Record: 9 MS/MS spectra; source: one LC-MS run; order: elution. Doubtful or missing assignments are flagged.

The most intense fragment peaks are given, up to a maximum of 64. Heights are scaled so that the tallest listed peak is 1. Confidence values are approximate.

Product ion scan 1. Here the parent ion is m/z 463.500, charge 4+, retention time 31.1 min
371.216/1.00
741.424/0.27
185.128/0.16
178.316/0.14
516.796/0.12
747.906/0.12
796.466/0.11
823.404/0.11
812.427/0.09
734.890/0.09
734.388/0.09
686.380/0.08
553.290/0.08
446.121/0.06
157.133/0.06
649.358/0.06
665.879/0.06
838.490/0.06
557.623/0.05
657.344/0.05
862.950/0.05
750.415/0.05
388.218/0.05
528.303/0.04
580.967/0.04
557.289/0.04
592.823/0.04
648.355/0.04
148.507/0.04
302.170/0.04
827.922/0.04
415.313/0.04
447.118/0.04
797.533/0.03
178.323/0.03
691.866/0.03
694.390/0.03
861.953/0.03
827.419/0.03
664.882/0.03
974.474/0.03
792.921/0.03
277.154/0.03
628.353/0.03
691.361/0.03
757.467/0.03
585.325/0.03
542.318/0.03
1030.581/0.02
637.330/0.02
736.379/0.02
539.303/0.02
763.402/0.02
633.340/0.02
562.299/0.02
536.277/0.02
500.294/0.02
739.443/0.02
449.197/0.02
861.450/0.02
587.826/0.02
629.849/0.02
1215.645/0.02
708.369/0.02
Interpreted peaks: no ion series assigned
Ranked matches: unassigned
Precursor neutral mass: 1849.971 Da

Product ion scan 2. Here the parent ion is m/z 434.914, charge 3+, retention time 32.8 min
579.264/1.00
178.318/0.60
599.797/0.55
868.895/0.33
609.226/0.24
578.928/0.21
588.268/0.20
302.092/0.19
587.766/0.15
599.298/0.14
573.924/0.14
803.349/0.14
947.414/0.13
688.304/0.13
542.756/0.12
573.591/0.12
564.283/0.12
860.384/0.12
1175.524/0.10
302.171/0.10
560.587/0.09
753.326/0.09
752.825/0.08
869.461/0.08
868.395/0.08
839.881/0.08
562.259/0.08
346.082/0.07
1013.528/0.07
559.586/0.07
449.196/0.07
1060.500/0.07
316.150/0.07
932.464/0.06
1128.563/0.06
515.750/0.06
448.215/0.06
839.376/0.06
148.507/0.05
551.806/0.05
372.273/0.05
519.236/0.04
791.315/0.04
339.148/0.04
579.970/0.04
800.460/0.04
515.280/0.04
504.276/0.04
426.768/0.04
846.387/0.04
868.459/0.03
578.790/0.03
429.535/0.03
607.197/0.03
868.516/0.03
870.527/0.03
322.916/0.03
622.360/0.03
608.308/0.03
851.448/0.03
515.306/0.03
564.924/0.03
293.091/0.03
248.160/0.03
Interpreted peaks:
c9: 932.464
y10^2: 551.806
z3: 372.273
z7: 800.460
c5: 504.276
Ranked matches:
* VTQGTDVVDKIK [likely]
Precursor neutral mass: 1301.720 Da

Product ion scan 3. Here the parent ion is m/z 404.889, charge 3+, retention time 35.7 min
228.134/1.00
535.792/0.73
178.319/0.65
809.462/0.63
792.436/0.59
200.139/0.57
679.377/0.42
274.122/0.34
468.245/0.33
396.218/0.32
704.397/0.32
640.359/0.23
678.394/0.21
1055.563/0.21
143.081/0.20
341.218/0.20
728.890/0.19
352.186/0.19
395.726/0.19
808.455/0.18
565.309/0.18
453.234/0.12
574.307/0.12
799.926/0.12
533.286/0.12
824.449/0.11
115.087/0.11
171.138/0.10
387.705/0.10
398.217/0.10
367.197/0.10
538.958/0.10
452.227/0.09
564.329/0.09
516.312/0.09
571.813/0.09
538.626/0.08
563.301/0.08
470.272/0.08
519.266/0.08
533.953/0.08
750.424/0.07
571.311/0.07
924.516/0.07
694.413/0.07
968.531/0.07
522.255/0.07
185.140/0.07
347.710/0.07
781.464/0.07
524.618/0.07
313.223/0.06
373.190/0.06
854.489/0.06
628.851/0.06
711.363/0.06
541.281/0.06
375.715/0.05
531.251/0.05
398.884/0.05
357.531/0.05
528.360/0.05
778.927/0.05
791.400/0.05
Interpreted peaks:
y9^2: 535.792
b3: 274.122
c6: 640.359
c10: 1055.563
b2: 143.081
z5: 574.307
z7: 824.449
a2: 115.087
y10^2+i: 571.813
z10^2: 563.301
y8^2: 470.272
y10^2: 571.311
c9: 968.531
b4: 373.190
c8: 854.489
z6: 711.363
precursor-H2O^3: 398.884
y9^3: 357.531
Ranked matches:
* AAMVLHLTNSR [near certain]
Precursor neutral mass: 1211.645 Da

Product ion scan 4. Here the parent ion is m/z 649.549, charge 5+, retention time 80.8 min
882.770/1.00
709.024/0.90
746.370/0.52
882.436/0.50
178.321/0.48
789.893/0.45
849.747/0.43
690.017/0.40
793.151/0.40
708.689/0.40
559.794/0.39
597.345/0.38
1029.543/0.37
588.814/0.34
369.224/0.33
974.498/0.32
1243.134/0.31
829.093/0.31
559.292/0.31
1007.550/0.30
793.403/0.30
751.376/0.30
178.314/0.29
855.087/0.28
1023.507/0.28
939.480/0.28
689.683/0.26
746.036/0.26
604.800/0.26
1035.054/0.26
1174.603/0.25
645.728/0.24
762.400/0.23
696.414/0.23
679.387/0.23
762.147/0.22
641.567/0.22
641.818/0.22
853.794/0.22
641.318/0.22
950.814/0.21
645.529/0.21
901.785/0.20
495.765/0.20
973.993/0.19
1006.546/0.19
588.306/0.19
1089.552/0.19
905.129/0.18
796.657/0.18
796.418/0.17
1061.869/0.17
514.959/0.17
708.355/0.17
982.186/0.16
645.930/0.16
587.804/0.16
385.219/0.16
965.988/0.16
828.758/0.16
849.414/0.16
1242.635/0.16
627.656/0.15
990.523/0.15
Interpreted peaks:
c27^3: 1029.543
z10^2: 588.814
c18^2: 1035.054
c22^3: 853.794
y10-NH3^2: 588.306
z13^3: 514.959
c9: 990.523
Ranked matches:
* VVITNYPEGQVENLELPRHPQKEELGVR [toss-up]
Precursor neutral mass: 3242.709 Da

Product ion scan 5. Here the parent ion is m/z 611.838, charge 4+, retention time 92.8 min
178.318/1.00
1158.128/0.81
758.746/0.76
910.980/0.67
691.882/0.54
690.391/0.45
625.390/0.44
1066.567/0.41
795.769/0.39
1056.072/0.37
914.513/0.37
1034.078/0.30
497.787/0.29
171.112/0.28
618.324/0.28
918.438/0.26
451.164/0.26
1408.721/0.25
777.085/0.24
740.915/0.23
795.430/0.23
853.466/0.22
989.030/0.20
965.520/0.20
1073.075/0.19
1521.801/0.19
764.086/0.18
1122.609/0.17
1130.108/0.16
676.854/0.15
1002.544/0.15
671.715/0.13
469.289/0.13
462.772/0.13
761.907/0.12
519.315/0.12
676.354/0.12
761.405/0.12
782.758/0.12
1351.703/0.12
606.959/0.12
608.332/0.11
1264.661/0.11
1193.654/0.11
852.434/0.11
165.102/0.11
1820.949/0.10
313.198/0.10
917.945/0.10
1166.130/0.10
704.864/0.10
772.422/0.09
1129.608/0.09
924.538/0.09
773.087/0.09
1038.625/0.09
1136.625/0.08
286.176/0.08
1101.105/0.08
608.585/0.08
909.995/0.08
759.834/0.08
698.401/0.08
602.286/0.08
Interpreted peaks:
c23^2: 1158.128
y22^3: 758.746
c18^2: 910.980
z14^2: 690.391
z6: 625.390
c10: 1066.567
z21^2: 1056.072
z18^2: 914.513
b2: 171.112
c6: 618.324
c14: 1408.721
z23^3: 777.085
z15^2: 740.915
c17^2: 853.466
c19^2: 989.030
c9: 965.520
c21^2: 1073.075
c15: 1521.801
c22^2: 1122.609
z22^2+i: 1130.108
c13^2+i: 676.854
z5: 469.289
z9^2: 462.772
c15^2+i: 761.907
z10^2: 519.315
c13^2: 676.354
c15^2: 761.405
c13: 1351.703
c12: 1264.661
c8: 852.434
c18: 1820.949
z6^2: 313.198
c14^2: 704.864
c23^3: 772.422
z22^2: 1129.608
z9: 924.538
z10+H: 1038.625
y14^2: 698.401
Ranked matches:
* VAFDPAHPLTTPSGLAIDRAPVAK [near certain]
Precursor neutral mass: 2443.323 Da

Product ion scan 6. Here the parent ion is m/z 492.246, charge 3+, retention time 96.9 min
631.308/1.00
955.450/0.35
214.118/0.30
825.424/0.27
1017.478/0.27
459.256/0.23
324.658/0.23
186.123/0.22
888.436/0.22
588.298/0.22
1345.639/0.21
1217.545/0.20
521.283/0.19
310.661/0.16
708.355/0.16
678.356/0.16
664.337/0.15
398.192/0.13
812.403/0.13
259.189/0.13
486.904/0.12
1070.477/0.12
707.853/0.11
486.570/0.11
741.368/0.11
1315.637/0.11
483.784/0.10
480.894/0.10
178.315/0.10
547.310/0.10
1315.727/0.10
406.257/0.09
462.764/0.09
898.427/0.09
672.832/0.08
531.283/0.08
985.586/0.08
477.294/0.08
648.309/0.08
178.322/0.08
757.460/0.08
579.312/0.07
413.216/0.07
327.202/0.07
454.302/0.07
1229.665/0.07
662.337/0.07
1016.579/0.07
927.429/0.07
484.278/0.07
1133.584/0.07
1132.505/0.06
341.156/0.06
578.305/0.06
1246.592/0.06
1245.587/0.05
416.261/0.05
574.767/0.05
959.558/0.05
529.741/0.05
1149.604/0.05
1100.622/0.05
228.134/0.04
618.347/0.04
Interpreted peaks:
y10^2: 631.308
c8: 955.450
b2: 214.118
z8: 1017.478
c4: 459.256
a2: 186.123
z7: 888.436
c5: 588.298
c11: 1345.639
c10: 1217.545
z4: 521.283
z2: 259.189
precursor-NH3^3+i: 486.904
c9: 1070.477
precursor-NH3^3: 486.570
z6: 741.368
z3: 406.257
c7: 898.427
z11^2: 672.832
z5+H: 579.312
b3: 327.202
z9: 1132.505
z5: 578.305
z10+H: 1246.592
z10: 1245.587
y9^2: 574.767
Ranked matches:
* NVLDEFYGDFKK [near certain]
Precursor neutral mass: 1473.716 Da

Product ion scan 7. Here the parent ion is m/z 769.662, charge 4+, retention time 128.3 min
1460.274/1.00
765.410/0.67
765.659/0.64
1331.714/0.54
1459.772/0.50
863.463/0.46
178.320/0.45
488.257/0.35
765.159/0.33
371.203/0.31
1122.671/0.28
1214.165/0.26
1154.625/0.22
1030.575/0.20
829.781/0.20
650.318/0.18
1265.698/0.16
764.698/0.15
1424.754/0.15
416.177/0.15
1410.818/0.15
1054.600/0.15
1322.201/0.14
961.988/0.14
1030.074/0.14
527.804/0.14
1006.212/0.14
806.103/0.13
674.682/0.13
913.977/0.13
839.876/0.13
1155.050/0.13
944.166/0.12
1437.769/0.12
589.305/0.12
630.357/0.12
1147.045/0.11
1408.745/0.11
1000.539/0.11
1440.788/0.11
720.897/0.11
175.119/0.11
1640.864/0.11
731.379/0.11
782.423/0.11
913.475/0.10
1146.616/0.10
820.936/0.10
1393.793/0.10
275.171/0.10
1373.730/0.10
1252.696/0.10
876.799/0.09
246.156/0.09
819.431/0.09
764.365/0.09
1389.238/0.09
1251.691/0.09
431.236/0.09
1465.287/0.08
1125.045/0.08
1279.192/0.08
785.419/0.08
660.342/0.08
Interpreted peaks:
c29^2+i: 1460.274
precursor-NH3^4: 765.410
precursor-NH3^4+i: 765.659
c26^2: 1331.714
c29^2: 1459.772
y5: 488.257
precursor-H2O^4: 765.159
z24^2: 1214.165
z21^2+i: 1030.575
c6: 650.318
y11: 1054.600
z26^2: 1322.201
b18^2: 961.988
z21^2: 1030.074
y11^2: 527.804
c17^2+i: 913.977
y6: 589.305
c13: 1440.788
c13^2: 720.897
y1: 175.119
c15: 1640.864
y8: 731.379
c17^2: 913.475
c15^2: 820.936
z13+H: 1252.696
y2: 246.156
z13: 1251.691
y4: 431.236
c14^2: 785.419
y7: 660.342
Ranked matches:
* MIATSERPDIPVIEANANVPLLAATGNAAR [near certain]
Precursor neutral mass: 3074.619 Da

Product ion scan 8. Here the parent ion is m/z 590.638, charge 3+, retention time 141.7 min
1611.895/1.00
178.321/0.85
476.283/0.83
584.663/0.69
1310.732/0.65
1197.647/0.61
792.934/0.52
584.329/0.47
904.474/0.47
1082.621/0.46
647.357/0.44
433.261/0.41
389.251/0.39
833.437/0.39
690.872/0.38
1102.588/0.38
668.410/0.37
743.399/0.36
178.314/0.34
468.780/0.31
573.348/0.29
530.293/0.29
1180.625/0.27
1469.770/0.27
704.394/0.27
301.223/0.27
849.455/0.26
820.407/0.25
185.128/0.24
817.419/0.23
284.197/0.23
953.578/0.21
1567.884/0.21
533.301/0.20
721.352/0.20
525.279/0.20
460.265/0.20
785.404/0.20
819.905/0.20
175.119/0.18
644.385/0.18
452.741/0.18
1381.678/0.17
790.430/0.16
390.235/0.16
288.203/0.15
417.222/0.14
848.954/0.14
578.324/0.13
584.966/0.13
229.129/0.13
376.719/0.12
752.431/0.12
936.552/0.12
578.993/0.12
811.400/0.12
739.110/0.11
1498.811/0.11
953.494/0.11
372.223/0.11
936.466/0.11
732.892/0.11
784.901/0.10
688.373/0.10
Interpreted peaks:
c6-H: 573.348
b15^2+i: 820.407
y6: 721.352
c14^2+i: 785.404
b15^2: 819.905
z12: 1381.678
c8: 790.430
c4: 390.235
precursor-NH3^3: 584.966
c9: 953.494
b9: 936.466
c14^2: 784.901
Ranked matches:
* TLASLATDYLYTHTSL [very likely]
Precursor neutral mass: 1768.892 Da
Probably mixed in: ALVGPVNTLAEDLSTLR [z=3] - y1 175.119, b2 185.128, b3 284.197, y2 288.203, y3 389.251, y4 476.283, y6 704.394, b8 752.431, y7 833.437, y8 904.474, b10 936.552, b12 1180.625

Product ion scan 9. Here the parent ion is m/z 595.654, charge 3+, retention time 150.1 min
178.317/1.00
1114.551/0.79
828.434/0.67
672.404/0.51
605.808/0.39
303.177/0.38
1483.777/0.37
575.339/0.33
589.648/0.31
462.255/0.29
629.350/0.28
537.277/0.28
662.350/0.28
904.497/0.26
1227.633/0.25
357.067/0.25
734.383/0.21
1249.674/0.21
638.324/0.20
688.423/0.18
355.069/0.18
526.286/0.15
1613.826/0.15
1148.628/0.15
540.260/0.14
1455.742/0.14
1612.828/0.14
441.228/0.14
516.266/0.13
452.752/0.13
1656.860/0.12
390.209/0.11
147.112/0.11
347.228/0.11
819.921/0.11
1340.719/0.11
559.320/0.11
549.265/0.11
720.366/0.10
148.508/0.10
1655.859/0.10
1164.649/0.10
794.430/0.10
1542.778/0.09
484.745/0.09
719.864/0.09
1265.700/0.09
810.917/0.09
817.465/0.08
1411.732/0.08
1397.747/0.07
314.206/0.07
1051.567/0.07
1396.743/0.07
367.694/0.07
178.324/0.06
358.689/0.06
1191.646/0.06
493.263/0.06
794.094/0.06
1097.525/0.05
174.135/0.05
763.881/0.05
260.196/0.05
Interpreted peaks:
c9: 1114.551
c14^2: 828.434
z6: 672.404
b10^2: 605.808
c2: 303.177
z13: 1483.777
y5: 575.339
precursor-H2O^3: 589.648
y4: 462.255
c4: 537.277
b11^2: 662.350
y8: 904.497
c10: 1227.633
b6: 734.383
z11: 1249.674
c5: 638.324
y6: 688.423
y9^2: 526.286
z14+H: 1613.826
z10: 1148.628
b9-H2O^2: 540.260
c12: 1455.742
z14: 1612.828
b7^2: 441.228
y8^2: 452.752
c14+i: 1656.860
c3: 390.209
y1: 147.112
y3: 347.228
b14^2: 819.921
c11: 1340.719
z5: 559.320
b9^2: 549.265
b12^2+i: 720.366
c14: 1655.859
y10: 1164.649
c13: 1542.778
b8^2: 484.745
b12^2: 719.864
y11: 1265.700
b14-H2O^2: 810.917
y7: 817.465
z12+H: 1397.747
y9: 1051.567
z12: 1396.743
b6^2: 367.694
b6-H2O^2: 358.689
c8^2: 493.263
b9: 1097.525
c1: 174.135
y2: 260.196
Ranked matches:
* RESFTLFSELLDSIK [near certain]
Precursor neutral mass: 1783.940 Da

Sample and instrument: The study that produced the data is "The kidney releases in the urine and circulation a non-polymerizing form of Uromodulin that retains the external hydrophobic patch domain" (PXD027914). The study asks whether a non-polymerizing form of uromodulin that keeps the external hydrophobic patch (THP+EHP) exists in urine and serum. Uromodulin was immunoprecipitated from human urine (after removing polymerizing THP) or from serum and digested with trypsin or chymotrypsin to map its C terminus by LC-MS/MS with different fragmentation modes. Sample details: organism: Homo sapiens; method: Orbitrap Fusion Lumos, trypsin digest, EThcD. Digestion was done with trypsin. Fragmentation by EThcD.